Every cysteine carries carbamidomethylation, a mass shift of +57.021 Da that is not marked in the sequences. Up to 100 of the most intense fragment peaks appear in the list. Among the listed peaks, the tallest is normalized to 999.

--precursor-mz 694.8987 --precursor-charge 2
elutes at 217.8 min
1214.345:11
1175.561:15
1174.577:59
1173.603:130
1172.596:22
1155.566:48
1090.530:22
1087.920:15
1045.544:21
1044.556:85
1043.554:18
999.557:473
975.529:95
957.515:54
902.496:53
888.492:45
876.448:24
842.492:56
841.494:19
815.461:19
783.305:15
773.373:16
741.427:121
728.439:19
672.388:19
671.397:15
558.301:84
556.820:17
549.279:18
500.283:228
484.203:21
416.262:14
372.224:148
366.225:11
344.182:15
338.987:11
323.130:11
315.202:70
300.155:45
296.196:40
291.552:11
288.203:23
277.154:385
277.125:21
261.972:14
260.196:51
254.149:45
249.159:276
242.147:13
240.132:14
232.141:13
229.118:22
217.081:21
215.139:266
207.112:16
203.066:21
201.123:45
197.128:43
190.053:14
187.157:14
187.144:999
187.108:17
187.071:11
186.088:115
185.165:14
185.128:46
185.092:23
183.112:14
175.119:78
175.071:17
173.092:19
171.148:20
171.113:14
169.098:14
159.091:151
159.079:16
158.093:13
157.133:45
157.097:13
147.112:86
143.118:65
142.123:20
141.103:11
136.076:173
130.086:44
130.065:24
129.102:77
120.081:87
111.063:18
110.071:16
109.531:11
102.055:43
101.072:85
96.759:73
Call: YLIPSSGIQVVGR
Reliability: near certain
Other contenders: none
Theoretical neutral mass: 1387.7823 Da
Precursor mass error: +0.4 ppm
Bonds covered: 7 of 12
Protein match: HECT-type E3 ubiquitin transferase (TRIADDRAFT_23972, B3RVX8)
Residues: 110-122
Stretches of unproven order: Y1-L2, G7-V11
Peak assignments: 999.557 y10; 277.154 b2; 249.159 a2; 500.283 y10^2; 136.076 Y immonium; 372.224 b3-H2O; 101.072 Q immonium; 175.119 y1; 902.496 y9; 728.439 y7; 815.461 y8; 556.820 y11^2; 158.093 y1-NH3; 232.141 y2
Likely interfering peptide: TIESDGLLWGPAK/2 at m/z 693.87, with 147.112 y1; 215.139 b2; 315.202 y3; 344.182 b3; 558.301 y5; 841.494 y8; 1043.554 y10; 1172.596 y11

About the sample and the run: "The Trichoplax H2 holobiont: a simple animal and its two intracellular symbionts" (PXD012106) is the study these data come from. Sample species: Trichoplax sp. H2. Sample conditions: material: whole animals. Peptides were generated by digestion with trypsin. Acquisition: HCD on Q Exactive.